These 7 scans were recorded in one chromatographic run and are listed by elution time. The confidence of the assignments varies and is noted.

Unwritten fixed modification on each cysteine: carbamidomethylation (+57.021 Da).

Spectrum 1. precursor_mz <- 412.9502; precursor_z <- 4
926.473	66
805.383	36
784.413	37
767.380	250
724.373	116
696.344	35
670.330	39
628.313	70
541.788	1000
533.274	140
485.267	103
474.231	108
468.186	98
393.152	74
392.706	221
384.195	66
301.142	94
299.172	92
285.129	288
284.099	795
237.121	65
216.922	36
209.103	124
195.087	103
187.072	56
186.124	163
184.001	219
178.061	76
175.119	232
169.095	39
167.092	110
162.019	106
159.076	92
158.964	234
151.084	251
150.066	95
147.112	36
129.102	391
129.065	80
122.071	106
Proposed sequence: unassigned

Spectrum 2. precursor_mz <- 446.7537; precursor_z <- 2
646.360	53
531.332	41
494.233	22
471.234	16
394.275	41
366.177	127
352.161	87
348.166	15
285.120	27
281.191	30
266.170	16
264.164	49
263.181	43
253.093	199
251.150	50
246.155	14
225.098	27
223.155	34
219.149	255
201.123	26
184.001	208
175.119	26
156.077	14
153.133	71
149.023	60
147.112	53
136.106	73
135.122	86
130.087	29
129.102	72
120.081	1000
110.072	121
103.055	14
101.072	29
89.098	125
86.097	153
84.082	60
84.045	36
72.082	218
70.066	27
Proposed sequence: unassigned

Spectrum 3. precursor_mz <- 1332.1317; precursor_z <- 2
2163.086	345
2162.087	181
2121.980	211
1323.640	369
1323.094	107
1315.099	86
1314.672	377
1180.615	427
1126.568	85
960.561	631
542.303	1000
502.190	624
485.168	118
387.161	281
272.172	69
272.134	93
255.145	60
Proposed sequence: RDDDGALHAACQVQPSATLDAAQPR - 90%
Theoretical neutral mass: 2662.2518 Da
Matched intensity: 61%
Stretches of unproven order: R1-D2, G5-Q14, P15-D20, A21-Q23, P24-R25
Marked peaks:
2163.086	345 y21 13C
2162.087	181 y21
2121.980	211 b20
1323.640	369 ?
1323.094	107 ?
1315.099	86 ?
1314.672	377 ?
1180.615	427 ?
1126.568	85 y11
960.561	631 ?
542.303	1000 y5
502.190	624 b4
485.168	118 b4-NH3
387.161	281 b3
272.172	69 y2
272.134	93 b2
255.145	60 y2-NH3

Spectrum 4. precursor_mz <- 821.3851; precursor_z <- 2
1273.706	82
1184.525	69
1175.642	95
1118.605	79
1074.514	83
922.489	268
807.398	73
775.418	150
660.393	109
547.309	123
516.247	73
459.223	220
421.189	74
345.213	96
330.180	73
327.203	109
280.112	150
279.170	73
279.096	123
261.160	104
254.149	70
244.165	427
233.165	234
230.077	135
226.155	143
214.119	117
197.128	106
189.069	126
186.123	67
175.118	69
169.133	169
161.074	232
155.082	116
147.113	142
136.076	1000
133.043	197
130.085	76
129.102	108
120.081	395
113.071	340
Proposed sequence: FLCFGSEGGTYYIK - 90%
Theoretical neutral mass: 1640.7545 Da
Matched intensity: 37%
Stretches of unproven order: F1-L2, G5-I13
Marked peaks:
1273.706	82 ?
1184.525	69 ?
1175.642	95 ?
1118.605	79 ?
1074.514	83 y10
922.489	268 ?
807.398	73 ?
775.418	150 ?
660.393	109 ?
547.309	123 ?
516.247	73 ?
459.223	220 ?
421.189	74 b3
345.213	96 ?
330.180	73 ?
327.203	109 ?
280.112	150 ?
279.170	73 ?
279.096	123 ?
261.160	104 b2
254.149	70 ?
244.165	427 ?
233.165	234 a2
230.077	135 ?
226.155	143 ?
214.119	117 ?
197.128	106 ?
189.069	126 ?
186.123	67 ?
175.118	69 ?
169.133	169 ?
161.074	232 ?
155.082	116 ?
147.113	142 y1
136.076	1000 imm(Y)
133.043	197 imm(C(cam))
130.085	76 y1-NH3
129.102	108 y1-H2O
120.081	395 imm(F)
113.071	340 ?

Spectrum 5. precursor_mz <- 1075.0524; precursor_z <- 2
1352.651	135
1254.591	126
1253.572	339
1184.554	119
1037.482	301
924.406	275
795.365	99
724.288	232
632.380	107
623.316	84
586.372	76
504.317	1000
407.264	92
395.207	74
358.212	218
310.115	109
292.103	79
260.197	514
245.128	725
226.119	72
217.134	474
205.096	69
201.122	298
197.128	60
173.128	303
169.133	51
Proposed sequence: TVIGDHGDELFSVFGAPFLK - 99%
Theoretical neutral mass: 2148.0892 Da
Matched intensity: 88%
Stretches of unproven order: T1-V2, I3-H6, G7-D8, S12-F14, G15-A16, L19-K20
Marked peaks:
1352.651	135 b13-H2O
1254.591	126 ?
1253.572	339 b12-H2O
1184.554	119 b11
1037.482	301 b10
924.406	275 b9
795.365	99 b8
724.288	232 ?
632.380	107 y6
623.316	84 b6
586.372	76 ?
504.317	1000 y4
407.264	92 y3
395.207	74 ?
358.212	218 int PFL
310.115	109 int GDH
292.103	79 ?
260.197	514 y2
245.128	725 int PF
226.119	72 int GAP
217.134	474 int PF-CO
205.096	69 int FG
201.122	298 b2
197.128	60 ?
173.128	303 a2
169.133	51 ?

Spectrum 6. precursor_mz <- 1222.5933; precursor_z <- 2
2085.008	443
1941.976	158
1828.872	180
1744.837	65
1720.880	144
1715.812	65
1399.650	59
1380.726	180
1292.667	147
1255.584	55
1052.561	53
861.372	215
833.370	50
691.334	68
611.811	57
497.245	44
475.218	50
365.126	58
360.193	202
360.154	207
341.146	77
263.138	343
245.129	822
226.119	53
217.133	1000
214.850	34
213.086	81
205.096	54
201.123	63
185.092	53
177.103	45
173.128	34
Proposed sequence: GFCPQDRPPSLGSWASILDPFP - 90%
Theoretical neutral mass: 2443.1631 Da
Matched intensity: 53%
Stretches of unproven order: G1-F2, P4-R7, P8-L11, G12-S13, W14-L18, F21-P22
Marked peaks:
2085.008	443 b19
1941.976	158 ?
1828.872	180 ?
1744.837	65 ?
1720.880	144 ?
1715.812	65 ?
1399.650	59 b13
1380.726	180 ?
1292.667	147 ?
1255.584	55 b11
1052.561	53 ?
861.372	215 b7
833.370	50 a7
691.334	68 ?
611.811	57 ?
497.245	44 int PQDR
475.218	50 y4
365.126	58 b3
360.193	202 y3
360.154	207 int DPF
341.146	77 int PQD
263.138	343 y2
245.129	822 y2-H2O
226.119	53 ?
217.133	1000 ?
214.850	34 ?
213.086	81 ?
205.096	54 b2
201.123	63 ?
185.092	53 ?
177.103	45 a2
173.128	34 ?

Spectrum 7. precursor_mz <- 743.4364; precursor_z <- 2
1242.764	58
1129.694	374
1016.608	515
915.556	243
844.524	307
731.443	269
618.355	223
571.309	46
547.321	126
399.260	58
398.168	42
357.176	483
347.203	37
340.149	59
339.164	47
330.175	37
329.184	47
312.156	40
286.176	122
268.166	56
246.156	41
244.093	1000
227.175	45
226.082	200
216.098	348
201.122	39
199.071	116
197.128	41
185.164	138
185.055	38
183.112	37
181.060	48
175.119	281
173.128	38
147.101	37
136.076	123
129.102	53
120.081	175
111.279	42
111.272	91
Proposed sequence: NEILTAILASLTAR - 99%
Theoretical neutral mass: 1484.8562 Da
Matched intensity: 83%
Stretches of unproven order: N1-E2, S10-L11
Marked peaks:
1242.764	58 ?
1129.694	374 y11
1016.608	515 y10
915.556	243 y9
844.524	307 y8
731.443	269 y7
618.355	223 y6
571.309	46 b5
547.321	126 y5
399.260	58 int ILTA
398.168	42 ?
357.176	483 b3
347.203	37 y3
340.149	59 b3-NH3
339.164	47 b3-H2O
330.175	37 y3-NH3
329.184	47 a3
312.156	40 ?
286.176	122 int LTA
268.166	56 int LTA-H2O
246.156	41 y2
244.093	1000 b2
227.175	45 int IL
226.082	200 b2-H2O
216.098	348 a2
201.122	39 int SL
199.071	116 ?
197.128	41 ?
185.164	138 ?
185.055	38 ?
183.112	37 int SL-H2O
181.060	48 ?
175.119	281 y1
173.128	38 int SL-CO
147.101	37 ?
136.076	123 ?
129.102	53 ?
120.081	175 ?
111.279	42 ?
111.272	91 ?

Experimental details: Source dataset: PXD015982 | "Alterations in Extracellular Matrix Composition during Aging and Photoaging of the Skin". The specimen is from Homo sapiens. Sample details: material: skin, inner arm (sun-protected); extract: cellular fraction (NaCl/CHAPS). The proteins had been digested by trypsin. Spectrometer: LTQ Orbitrap Velos.